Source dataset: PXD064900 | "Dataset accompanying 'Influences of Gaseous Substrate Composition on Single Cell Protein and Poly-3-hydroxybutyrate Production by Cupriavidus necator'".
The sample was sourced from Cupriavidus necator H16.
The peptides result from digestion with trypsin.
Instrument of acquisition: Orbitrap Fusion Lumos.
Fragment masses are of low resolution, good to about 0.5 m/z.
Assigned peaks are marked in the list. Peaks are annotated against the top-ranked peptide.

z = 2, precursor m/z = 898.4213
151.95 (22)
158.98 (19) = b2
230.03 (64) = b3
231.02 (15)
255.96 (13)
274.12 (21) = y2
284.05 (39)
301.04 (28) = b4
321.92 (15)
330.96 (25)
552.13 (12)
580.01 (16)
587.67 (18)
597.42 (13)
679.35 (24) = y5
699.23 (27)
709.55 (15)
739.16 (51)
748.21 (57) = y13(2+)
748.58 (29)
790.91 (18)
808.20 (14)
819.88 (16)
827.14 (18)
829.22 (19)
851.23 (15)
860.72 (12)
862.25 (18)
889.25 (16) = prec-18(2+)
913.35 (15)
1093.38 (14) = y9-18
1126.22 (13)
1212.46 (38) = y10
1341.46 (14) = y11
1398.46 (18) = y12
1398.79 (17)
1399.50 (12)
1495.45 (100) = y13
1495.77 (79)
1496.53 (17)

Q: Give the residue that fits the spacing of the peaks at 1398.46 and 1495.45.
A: Gap of 96.99 observed, consistent with residue mass 97.05 for proline (P).

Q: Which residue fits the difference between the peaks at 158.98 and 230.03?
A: That is a gap of 71.05, so it matches alanine (A) (residue mass 71.04).

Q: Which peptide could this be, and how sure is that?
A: SAAAPGETSDETLYEVR (near certain, 99%)

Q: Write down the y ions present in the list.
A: y2, y5, y10, y11, y12 and y13.

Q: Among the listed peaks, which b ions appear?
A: b2, b3 and b4.

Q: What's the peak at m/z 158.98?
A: m/z 158.98 is due to b2, that is, the first 2 residues (SA), charge 1+.